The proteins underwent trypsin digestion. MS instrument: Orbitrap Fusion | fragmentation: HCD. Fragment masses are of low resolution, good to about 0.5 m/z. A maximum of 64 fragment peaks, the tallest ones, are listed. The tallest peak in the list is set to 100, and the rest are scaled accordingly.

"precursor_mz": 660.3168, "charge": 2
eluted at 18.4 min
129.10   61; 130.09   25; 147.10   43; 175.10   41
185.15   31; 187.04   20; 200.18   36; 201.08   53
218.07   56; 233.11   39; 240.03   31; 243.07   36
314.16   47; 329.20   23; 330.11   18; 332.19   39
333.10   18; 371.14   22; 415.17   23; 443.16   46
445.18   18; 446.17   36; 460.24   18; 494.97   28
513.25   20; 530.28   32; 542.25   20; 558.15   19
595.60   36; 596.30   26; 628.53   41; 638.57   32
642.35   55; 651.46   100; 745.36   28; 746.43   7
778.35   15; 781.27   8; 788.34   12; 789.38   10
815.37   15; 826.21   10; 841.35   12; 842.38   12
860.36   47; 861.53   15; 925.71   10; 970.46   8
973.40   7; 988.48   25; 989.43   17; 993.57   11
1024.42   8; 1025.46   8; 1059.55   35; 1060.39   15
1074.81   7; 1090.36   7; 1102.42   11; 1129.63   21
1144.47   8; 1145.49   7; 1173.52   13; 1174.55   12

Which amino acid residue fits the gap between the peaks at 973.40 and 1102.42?
The interval measures 129.02 and matches glutamate (E), residue mass 129.04.

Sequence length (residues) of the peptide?
Number of residues: 11.

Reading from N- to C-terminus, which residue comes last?
K = lysine.

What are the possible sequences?
EMAQDELREAK
Reliability: 0.99

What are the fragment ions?
y(1)-H2O 129.10, y(1) 147.10, y(2)-H2O 200.18, y(2)-NH3 201.08, y(2) 218.07, a(2) 233.11, b(2)-H2O 243.07, b(3)-H2O 314.16, y(3)-H2O 329.20, b(3) 332.19, b(4)-NH3 443.16, b(4) 460.24, y(8)++ 494.97, y(9)++ 530.28, b(5)-NH3 558.15, prec-H2O++ 651.46, y(6) 745.36, y(6) isotope 746.43, y(7)-H2O 842.38, y(7) 860.36, y(7) isotope 861.53, y(8)-H2O 970.46, b(8) 973.40, y(8) 988.48, y(8) isotope 989.43, y(9) 1059.55, y(9) isotope 1060.39, b(9) 1102.42, b(10) 1173.52, b(10) isotope 1174.55

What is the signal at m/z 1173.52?
Peak m/z 1173.52 -> b(10): the first 10 residues (EMAQDELREA), charge 1+.